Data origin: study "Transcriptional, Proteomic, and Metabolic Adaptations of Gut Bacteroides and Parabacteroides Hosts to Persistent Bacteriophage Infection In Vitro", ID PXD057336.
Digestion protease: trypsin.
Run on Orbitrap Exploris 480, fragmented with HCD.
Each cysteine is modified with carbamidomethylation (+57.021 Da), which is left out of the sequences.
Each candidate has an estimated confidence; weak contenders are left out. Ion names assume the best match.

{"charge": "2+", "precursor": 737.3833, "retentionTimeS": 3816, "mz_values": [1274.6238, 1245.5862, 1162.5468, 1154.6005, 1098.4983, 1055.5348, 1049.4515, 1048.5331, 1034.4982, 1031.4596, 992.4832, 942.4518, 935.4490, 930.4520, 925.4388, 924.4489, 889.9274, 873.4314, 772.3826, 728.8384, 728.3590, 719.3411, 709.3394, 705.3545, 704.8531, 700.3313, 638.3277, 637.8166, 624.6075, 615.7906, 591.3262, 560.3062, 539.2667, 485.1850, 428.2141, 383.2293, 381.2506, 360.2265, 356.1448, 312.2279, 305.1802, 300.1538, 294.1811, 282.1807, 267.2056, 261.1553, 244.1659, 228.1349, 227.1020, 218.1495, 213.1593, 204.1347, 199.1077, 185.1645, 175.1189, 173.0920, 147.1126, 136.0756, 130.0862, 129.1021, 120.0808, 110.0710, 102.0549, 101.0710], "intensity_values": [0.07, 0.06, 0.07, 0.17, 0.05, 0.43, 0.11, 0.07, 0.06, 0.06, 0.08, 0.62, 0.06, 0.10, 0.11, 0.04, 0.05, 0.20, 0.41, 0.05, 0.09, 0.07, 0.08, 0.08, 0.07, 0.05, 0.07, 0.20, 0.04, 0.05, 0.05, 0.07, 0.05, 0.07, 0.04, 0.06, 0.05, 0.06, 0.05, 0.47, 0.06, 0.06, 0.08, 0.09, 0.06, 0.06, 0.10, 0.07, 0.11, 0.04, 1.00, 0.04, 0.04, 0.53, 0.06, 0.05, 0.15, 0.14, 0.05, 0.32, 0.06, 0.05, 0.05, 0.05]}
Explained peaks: nothing assigned
Best match: unassigned